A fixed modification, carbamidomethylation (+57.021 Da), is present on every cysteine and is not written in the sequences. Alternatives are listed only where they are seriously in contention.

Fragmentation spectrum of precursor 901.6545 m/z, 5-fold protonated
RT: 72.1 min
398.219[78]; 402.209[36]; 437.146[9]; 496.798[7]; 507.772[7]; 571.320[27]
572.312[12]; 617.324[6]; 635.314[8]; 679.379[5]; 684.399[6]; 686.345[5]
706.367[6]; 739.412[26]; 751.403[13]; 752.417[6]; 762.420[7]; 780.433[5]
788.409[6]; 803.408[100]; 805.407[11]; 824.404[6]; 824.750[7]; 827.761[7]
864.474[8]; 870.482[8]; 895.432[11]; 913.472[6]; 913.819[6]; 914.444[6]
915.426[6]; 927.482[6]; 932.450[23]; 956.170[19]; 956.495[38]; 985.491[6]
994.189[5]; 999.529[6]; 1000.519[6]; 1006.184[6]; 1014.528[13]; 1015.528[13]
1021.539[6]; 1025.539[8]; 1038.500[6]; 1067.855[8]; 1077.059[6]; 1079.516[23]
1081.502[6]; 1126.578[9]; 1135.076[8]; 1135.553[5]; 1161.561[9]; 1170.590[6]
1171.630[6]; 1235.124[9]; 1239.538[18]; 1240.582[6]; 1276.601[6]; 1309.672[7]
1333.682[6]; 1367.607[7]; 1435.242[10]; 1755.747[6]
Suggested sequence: IHFPLATYAPVISAEKAYHEQLSVAEITNACFEPANQM[+15.9949]VK (90%)
Modifications: oxidation on M38 | Calculated mass: 4503.2243 Da | Bond coverage: 12 of 39 | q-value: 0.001
Interpreted peaks:
398.219[78] (b3); 402.209[36] (y7^2+); 437.146[9] (internal CFE); 496.798[7] (?); 507.772[7] (b9^2+); 571.320[27] (?)
572.312[12] (?); 617.324[6] (internal PLATYA); 635.314[8] (y5); 679.379[5] (b6); 684.399[6] (?); 686.345[5] (?)
706.367[6] (y6); 739.412[26] (?); 751.403[13] (?); 752.417[6] (?); 762.420[7] (b7-18); 780.433[5] (b7)
788.409[6] (?); 803.408[100] (y7); 805.407[11] (?); 824.404[6] (?); 824.750[7] (?); 827.761[7] (?)
864.474[8] (?); 870.482[8] (?); 895.432[11] (?); 913.472[6] (?); 913.819[6] (?); 914.444[6] (y8-18)
915.426[6] (y8-17); 927.482[6] (?); 932.450[23] (y8); 956.170[19] (b26^3+); 956.495[38] (?); 985.491[6] (?)
994.189[5] (?); 999.529[6] (?); 1000.519[6] (?); 1006.184[6] (?); 1014.528[13] (b9); 1015.528[13] (b9 isotope)
1021.539[6] (?); 1025.539[8] (?); 1038.500[6] (?); 1067.855[8] (?); 1077.059[6] (?); 1079.516[23] (y9)
1081.502[6] (?); 1126.578[9] (?); 1135.076[8] (?); 1135.553[5] (?); 1161.561[9] (?); 1170.590[6] (?)
1171.630[6] (?); 1235.124[9] (?); 1239.538[18] (y10); 1240.582[6] (?); 1276.601[6] (?); 1309.672[7] (?)
1333.682[6] (b24^2+); 1367.607[7] (?); 1435.242[10] (?); 1755.747[6] (?)
Probably co-isolated: MSMKEVDEQMLNVQNKNSSYFVEWIPNNVK/4 at m/z 901.18, with 571.320 [y5], 684.399 [y6], 870.482 [y7], 999.529 [y8]

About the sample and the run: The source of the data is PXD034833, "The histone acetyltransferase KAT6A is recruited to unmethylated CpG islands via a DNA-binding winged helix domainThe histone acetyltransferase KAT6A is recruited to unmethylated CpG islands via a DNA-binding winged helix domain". Derived from Homo sapiens. Recorded for this sample: strain: HEK293; material: cells; extract: FLAG immunoprecipitation. Protease used: trypsin. The fragmentation method was HCD, and the measurements were made on Q Exactive HF.